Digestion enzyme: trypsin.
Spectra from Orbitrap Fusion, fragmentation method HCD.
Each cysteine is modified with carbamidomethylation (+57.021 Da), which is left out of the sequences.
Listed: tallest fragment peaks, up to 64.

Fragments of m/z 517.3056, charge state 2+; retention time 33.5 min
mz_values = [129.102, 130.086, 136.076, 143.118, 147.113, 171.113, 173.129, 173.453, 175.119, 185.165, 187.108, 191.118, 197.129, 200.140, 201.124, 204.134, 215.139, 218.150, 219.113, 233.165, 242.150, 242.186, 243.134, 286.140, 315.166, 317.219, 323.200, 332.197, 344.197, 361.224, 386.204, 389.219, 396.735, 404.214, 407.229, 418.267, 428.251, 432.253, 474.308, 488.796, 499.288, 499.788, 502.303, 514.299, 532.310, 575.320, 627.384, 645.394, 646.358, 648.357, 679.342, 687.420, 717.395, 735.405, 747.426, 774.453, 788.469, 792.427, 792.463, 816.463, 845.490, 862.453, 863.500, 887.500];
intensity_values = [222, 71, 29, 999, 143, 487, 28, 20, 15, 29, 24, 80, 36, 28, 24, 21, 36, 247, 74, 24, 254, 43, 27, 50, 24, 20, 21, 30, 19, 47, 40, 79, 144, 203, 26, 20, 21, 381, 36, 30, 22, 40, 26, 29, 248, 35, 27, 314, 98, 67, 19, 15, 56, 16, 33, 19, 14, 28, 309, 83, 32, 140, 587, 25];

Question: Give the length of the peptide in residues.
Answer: The peptide has 10 residues.

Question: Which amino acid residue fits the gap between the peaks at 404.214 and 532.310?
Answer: It works out to 128.096, which fits lysine (K) (residue mass 128.095).

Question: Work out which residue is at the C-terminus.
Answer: Lysine, K.

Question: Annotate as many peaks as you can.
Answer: [(147.11, "y1 +K"), (218.15, "y2 +A"), (404.21, "y4 +GE"), (532.31, "y5 +K"), (645.39, "y6 +L"), (323.20, "y6++"), (792.46, "y7 +F"), (396.74, "y7++"), (863.50, "y8 +A"), (432.25, "y8++"), (488.80, "y9++ +I"), (171.11, "b2 +GI"), (242.15, "b3 +A"), (389.22, "b4 +F"), (502.30, "b5 +L"), (687.42, "b7 +KG"), (816.46, "b8 +E"), (887.50, "b9 +A"), (129.10, "y1-H2O"), (130.09, "y1-NH3"), (200.14, "y2-H2O"), (201.12, "y2-NH3"), (386.20, "y4-H2O"), (514.30, "y5-H2O"), (627.38, "y6-H2O"), (774.45, "y7-H2O"), (845.49, "y8-H2O"), (143.12, "a2"), (361.22, "a4"), (474.31, "a5"), (788.47, "a8"), (191.12, "int. AF-CO"), (219.11, "int. AF"), (242.19, "int. LK"), (315.17, "int. KGE"), (332.20, "int. IAF"), (428.25, "int. LKGE")]

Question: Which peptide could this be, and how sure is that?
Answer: GIAFLKGEAK [99%]
Looks chimeric with: AVDVTETLGK (2+), giving y2 204.13, b3 286.14, y3 317.22, y4 418.27, y6 648.36, y7 747.43, y8 862.45